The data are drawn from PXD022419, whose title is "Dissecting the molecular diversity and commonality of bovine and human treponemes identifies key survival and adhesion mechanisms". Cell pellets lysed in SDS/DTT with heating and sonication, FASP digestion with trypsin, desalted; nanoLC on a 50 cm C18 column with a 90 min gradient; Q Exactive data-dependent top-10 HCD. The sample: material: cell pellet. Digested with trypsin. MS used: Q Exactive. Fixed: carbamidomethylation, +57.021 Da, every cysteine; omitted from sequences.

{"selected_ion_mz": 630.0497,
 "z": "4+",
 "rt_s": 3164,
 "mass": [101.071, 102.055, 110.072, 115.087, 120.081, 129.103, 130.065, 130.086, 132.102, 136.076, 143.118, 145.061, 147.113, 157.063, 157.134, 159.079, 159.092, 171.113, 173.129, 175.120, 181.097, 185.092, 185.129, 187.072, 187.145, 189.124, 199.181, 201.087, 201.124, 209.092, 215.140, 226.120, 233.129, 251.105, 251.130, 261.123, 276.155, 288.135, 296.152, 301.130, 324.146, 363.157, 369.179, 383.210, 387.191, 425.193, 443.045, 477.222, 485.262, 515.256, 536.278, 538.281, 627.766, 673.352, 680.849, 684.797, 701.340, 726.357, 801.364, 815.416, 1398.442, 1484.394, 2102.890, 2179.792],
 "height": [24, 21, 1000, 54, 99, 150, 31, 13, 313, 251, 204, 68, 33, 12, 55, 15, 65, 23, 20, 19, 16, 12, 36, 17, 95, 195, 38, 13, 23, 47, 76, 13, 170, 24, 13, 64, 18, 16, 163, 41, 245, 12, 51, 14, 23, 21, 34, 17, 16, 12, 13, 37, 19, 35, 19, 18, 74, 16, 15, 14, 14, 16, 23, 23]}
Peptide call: HWTLYHNGDEDKDKLEPYSGL
Probability: 0.90
Mods: none
Calculated mass: 2516.1608 Da
Mass error: +3.5 ppm
Intensity explained: 70%
Backbone bonds with an ion: 9 of 20
Protein: Leucine Rich Repeat protein (FUT82_15790, A0A0B7H2V0)
Neutral mass: 2516.170 Da
Order not shown by the fragments: H1-W2, H6-D11, K12-E16, P17-Y18
Matched peaks:
H immonium	110.072
y1	132.102
Y immonium	136.076
b2	324.146
y2	189.124
int(PY-CO)	233.129
a2	296.152
int(TL-CO)	187.145
int(TL)	215.140
b5	701.340
int(SG)	145.061
W immonium	159.092
int(PY)	261.123
int(YH)	301.130
b4	538.281
a5	673.352
int(YS)	251.105
y2-H2O	171.113
b3	425.193
E immonium	102.055
y3	276.155
b11^2	684.797
int(WT)	288.135
y5	536.278